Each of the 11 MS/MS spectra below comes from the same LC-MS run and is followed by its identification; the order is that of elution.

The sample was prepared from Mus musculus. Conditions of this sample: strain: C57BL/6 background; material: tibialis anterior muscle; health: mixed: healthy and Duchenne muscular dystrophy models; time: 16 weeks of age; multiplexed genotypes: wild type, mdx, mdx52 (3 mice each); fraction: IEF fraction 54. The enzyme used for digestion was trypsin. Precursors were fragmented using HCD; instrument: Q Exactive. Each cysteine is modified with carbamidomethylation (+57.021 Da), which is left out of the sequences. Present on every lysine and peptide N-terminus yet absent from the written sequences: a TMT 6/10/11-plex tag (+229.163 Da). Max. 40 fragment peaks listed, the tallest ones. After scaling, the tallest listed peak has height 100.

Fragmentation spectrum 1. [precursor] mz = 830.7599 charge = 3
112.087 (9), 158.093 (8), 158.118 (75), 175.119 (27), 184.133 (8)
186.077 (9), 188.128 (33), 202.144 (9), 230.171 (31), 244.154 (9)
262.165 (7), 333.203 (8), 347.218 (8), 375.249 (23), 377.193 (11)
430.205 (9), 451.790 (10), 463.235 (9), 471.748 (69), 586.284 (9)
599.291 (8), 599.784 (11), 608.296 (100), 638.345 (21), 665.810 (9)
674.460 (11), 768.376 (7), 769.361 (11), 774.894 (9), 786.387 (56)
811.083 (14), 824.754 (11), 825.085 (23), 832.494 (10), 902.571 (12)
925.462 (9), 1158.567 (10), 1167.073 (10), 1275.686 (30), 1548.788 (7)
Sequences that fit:
1. SKVEEEDTGDRPGASGAGNR (90%)
Monoisotopic mass: 2489.2512 Da; Intensity explained: 67%; Bonds covered: 7 of 19; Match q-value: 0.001
Peak assignments: 112.087 immonium R-NH3; 158.093 y1-NH3; 175.119 y1; 230.171 intact tag; 430.205 internal-TGDR; 451.790 b4++; 463.235 y10-NH3++; 471.748 y10++; 599.291 y13-H2O++; 599.784 y13-NH3++; 608.296 y13++; 638.345 b7++; 665.810 y14++; 674.460 b2; 768.376 y9-H2O; 769.361 y9-NH3; 774.894 b10++; 786.387 y9; 824.754 prec-H2O+++; 825.085 prec-NH3+++; 902.571 b4; 925.462 y10-NH3; 1275.686 b7; 1548.788 b10

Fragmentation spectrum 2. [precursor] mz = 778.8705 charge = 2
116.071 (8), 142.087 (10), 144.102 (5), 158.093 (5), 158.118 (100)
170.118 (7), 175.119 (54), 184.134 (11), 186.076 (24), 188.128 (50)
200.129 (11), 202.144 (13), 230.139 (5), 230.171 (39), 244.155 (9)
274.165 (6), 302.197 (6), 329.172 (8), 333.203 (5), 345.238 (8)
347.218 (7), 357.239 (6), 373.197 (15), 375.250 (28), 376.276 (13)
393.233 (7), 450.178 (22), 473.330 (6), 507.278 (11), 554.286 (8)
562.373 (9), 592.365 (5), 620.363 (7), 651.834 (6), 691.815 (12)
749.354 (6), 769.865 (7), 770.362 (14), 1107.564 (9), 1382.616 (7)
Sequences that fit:
1. YNISREDCDR (98%)
Monoisotopic mass: 1555.7252 Da; Intensity explained: 35%; Bonds covered: 5 of 9; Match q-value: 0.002
Peak assignments: 158.093 y1-NH3; 175.119 y1; 230.171 intact tag; 393.233 b1; 450.178 y3; 507.278 b2; 554.286 b7++; 592.365 a3; 620.363 b3; 691.815 b9++; 769.865 prec-H2O++; 770.362 prec-NH3++; 1107.564 b7; 1382.616 b9

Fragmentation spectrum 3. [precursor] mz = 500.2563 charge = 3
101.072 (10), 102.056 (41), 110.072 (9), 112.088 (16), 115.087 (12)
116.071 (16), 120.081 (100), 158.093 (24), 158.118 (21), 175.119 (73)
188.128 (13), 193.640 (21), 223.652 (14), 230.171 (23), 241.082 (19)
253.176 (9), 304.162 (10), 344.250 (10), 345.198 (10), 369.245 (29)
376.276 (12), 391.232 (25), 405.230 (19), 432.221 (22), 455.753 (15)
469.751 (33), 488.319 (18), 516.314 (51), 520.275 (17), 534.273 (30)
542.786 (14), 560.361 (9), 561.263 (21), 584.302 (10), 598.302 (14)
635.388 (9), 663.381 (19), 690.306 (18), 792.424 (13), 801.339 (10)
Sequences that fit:
1. RFFEEEQER (99%)
Monoisotopic mass: 1497.7415 Da; Intensity explained: 66%; Bonds covered: 6 of 8; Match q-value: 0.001
Peak assignments: 101.072 immonium Q; 102.056 immonium E; 112.088 immonium R-NH3; 120.081 immonium F; 158.093 y1-NH3; 175.119 y1; 193.640 b1++; 230.171 intact tag; 304.162 y2; 405.230 b4++; 432.221 y3; 469.751 b5++; 516.314 b2-NH3; 534.273 b6++; 561.263 y4; 598.302 b7++; 663.381 b3-NH3; 690.306 y5; 792.424 b4-NH3; 801.339 y6-H2O

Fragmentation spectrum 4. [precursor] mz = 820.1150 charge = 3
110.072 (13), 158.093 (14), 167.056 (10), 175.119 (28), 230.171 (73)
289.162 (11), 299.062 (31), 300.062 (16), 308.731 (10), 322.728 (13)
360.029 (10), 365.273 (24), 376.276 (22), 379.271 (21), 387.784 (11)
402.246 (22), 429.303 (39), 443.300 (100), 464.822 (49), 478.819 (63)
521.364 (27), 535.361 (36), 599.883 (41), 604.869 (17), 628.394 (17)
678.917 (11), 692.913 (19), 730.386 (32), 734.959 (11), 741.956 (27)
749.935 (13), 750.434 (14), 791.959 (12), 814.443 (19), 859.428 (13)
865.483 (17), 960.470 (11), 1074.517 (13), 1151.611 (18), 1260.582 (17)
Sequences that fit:
1. GKLQALEGENTEAQELNR (99%)
Monoisotopic mass: 2457.3229 Da; Intensity explained: 61%; Bonds covered: 14 of 17; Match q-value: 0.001
Peak assignments: 158.093 y1-NH3; 175.119 y1; 230.171 intact tag; 289.162 y2; 322.728 b2++; 379.271 b3++; 402.246 y3; 443.300 b4++; 478.819 b5++; 535.361 b6++; 599.883 b7++; 628.394 b8++; 692.913 b9++; 730.386 y6; 749.935 b10++; 750.434 b10++ 13C; 814.443 prec-NH3+++; 859.428 y7; 960.470 y8; 1074.517 y9; 1260.582 y11

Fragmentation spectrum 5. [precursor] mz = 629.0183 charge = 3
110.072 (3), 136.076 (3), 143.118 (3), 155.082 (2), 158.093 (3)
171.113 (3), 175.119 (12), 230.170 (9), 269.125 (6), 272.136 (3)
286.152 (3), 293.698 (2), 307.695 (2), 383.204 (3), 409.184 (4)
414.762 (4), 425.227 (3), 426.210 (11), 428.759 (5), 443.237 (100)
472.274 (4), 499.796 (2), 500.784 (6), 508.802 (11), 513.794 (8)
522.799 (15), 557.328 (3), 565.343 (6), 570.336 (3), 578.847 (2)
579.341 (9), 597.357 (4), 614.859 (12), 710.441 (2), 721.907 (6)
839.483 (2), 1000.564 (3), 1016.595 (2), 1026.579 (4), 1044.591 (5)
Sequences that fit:
1. VRELESTIAVDPGNR (99%)
Monoisotopic mass: 1884.0268 Da; Intensity explained: 82%; Bonds covered: 8 of 14; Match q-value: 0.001
Peak assignments: 143.118 internal-AV-CO; 155.082 internal-PG; 158.093 y1-NH3; 171.113 internal-AV; 175.119 y1; 230.170 intact tag; 269.125 internal-PGN; 272.136 y2-NH3; 286.152 internal-RE; 307.695 b3++; 425.227 y4-H2O; 426.210 y4-NH3; 428.759 b5++; 443.237 y4; 472.274 b6++; 513.794 b7-H2O++; 522.799 b7++; 570.336 b8-H2O++; 579.341 b8++; 597.357 b3-NH3; 614.859 b9++; 710.441 b4-NH3; 721.907 b11++; 839.483 b5-NH3; 1016.595 a7; 1026.579 b7-H2O; 1044.591 b7

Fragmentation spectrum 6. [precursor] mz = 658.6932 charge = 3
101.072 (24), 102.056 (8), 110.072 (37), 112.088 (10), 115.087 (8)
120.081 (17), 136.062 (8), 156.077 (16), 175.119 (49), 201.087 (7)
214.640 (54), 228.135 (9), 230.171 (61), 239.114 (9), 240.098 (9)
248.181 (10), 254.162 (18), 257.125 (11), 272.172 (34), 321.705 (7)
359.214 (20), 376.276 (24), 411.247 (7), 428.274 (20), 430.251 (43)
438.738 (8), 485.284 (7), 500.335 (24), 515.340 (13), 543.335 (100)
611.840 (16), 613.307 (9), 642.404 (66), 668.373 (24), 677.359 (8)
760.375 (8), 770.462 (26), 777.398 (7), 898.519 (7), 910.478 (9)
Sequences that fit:
1. EALVQQAEVFSDRPR (99%)
Monoisotopic mass: 1973.0533 Da; Intensity explained: 75%; Bonds covered: 11 of 14; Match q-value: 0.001
Peak assignments: 101.072 immonium Q; 102.056 immonium E; 112.088 immonium R-NH3; 120.081 immonium F; 175.119 y1; 201.087 internal-AE; 214.640 y3++; 228.135 internal-VQ; 230.171 intact tag; 254.162 y2-H2O; 257.125 internal-QQ; 272.172 y2; 359.214 b1; 411.247 y3-NH3; 428.274 y3; 430.251 b2; 438.738 y7++; 515.340 a3; 543.335 b3; 613.307 y5-NH3; 642.404 b4; 760.375 y6-NH3; 770.462 b5; 777.398 y6; 898.519 b6

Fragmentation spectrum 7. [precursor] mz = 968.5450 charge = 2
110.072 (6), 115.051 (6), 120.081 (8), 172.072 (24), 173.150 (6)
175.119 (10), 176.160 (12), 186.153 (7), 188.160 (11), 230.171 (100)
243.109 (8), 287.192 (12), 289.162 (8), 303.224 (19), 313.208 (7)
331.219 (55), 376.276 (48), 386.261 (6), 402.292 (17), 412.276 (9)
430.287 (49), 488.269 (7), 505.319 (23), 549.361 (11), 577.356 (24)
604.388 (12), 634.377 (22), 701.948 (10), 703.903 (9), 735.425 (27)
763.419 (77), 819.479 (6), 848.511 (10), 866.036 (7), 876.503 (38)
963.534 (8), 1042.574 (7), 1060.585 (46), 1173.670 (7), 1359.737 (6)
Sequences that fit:
1. TVFGELPSGGGTVEK (99%)
Monoisotopic mass: 1935.0719 Da; Intensity explained: 84%; Bonds covered: 12 of 14; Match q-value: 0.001
Peak assignments: 115.051 internal-GG; 120.081 immonium F; 172.072 internal-GGG; 230.171 intact tag; 303.224 a1; 331.219 b1; 376.276 y1; 402.292 a2; 412.276 b2-H2O; 430.287 b2; 505.319 y2; 549.361 a3; 577.356 b3; 604.388 y3; 634.377 b4; 735.425 a5; 763.419 b5; 819.479 y6; 848.511 a6; 876.503 b6; 963.534 y8; 1042.574 b8-H2O; 1060.585 b8; 1173.670 y10; 1359.737 y12

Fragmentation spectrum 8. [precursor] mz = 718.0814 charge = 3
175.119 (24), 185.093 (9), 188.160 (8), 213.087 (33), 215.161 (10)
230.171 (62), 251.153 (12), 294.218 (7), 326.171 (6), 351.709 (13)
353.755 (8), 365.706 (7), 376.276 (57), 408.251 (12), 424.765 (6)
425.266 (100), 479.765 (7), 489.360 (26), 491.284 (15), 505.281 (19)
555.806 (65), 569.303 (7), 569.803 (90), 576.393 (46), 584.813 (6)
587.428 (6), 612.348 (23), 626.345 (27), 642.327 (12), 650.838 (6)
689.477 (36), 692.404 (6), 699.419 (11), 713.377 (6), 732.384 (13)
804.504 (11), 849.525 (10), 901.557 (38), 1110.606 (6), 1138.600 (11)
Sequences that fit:
1. KFDCELPDISLK (99%)
Monoisotopic mass: 2151.2218 Da; Intensity explained: 70%; Bonds covered: 10 of 11; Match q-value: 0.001
Peak assignments: 185.093 internal-PD-CO; 213.087 internal-PD; 230.171 intact tag; 294.218 b1++; 326.171 internal-LPD; 376.276 y1; 425.266 b3++; 489.360 y2; 505.281 b4++; 569.803 b5++; 576.393 y3; 587.428 b1; 626.345 b6++; 689.477 y4; 732.384 b8++; 804.504 y5; 849.525 b3; 901.557 y6; 1110.606 a5; 1138.600 b5

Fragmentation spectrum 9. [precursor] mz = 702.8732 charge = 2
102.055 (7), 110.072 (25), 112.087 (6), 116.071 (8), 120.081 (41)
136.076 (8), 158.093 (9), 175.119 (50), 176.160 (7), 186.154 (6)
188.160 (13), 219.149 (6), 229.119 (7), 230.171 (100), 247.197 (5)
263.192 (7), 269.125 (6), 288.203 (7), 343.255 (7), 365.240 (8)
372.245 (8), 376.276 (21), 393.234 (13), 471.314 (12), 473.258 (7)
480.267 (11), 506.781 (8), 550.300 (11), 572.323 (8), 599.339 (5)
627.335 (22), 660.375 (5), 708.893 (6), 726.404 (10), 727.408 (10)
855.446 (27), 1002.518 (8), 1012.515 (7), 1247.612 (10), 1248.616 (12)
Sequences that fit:
1. YSFVEFVER (99%)
Monoisotopic mass: 1403.7288 Da; Intensity explained: 63%; Bonds covered: 7 of 8; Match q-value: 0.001
Peak assignments: 102.055 immonium E; 112.087 immonium R-NH3; 120.081 immonium F; 136.076 immonium Y; 158.093 y1-NH3; 175.119 y1; 229.119 internal-VE; 230.171 intact tag; 365.240 a1; 393.234 b1; 480.267 b2; 550.300 y4; 599.339 a3; 627.335 b3; 726.404 b4; 855.446 b5; 1002.518 b6; 1012.515 y8

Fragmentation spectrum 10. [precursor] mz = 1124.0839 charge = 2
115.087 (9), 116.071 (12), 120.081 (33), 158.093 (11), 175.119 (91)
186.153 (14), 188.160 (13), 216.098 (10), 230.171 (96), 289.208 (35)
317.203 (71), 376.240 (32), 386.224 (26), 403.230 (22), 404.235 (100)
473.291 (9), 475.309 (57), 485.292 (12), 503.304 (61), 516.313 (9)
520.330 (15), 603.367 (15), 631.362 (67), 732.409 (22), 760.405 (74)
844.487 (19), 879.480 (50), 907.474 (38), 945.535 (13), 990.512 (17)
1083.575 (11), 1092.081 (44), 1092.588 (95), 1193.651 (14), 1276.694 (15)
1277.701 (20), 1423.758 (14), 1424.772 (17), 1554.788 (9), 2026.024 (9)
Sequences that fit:
1. SSVQEFM(ox)TFTSQLIVER (99%)
Monoisotopic mass: 2246.1456 Da; Intensity explained: 92%; Bonds covered: 12 of 16; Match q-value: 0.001
Peak assignments: 120.081 immonium F; 158.093 y1-NH3; 175.119 y1; 216.098 internal-SQ; 230.171 intact tag; 289.208 a1; 317.203 b1; 376.240 a2; 386.224 b2-H2O; 403.230 y3; 404.235 b2; 475.309 a3; 485.292 b3-H2O; 503.304 b3; 516.313 y4; 603.367 a4; 631.362 b4; 732.409 a5; 760.405 b5; 844.487 y7; 879.480 a6; 907.474 b6; 945.535 y8; 990.512 b7-CH4SO; 1092.081 prec-CH4SO++; 1092.588 prec-CH4SO++ 13C; 1193.651 y10; 1276.694 y11-CH4SO; 1277.701 y11-CH4SO 13C; 1423.758 y12-CH4SO; 1424.772 y12-CH4SO 13C

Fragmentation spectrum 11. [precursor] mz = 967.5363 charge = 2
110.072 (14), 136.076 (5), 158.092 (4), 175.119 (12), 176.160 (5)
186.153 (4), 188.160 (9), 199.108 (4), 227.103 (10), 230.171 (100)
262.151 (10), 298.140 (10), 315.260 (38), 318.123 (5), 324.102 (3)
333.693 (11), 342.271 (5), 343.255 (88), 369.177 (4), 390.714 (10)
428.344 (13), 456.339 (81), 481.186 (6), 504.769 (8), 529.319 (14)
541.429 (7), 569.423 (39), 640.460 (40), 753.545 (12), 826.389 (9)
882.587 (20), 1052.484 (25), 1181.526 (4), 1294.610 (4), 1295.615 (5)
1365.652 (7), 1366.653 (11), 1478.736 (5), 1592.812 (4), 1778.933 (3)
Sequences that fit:
1. LLIALEPEAASVYCR (99%)
Monoisotopic mass: 1933.0546 Da; Intensity explained: 86%; Bonds covered: 8 of 14; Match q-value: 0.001
Peak assignments: 136.076 immonium Y; 158.092 y1-NH3; 175.119 y1; 199.108 internal-EP-CO; 227.103 internal-EP; 230.171 intact tag; 298.140 internal-PEA; 315.260 a1; 318.123 y2-NH3; 324.102 internal-YC; 343.255 b1; 369.177 internal-PEAA; 428.344 a2; 456.339 b2; 481.186 y3-NH3; 541.429 a3; 569.423 b3; 640.460 b4; 753.545 b5; 826.389 y7; 882.587 b6; 1052.484 y9; 1181.526 y10; 1294.610 y11; 1295.615 y11 13C; 1365.652 y12; 1366.653 y12 13C; 1478.736 y13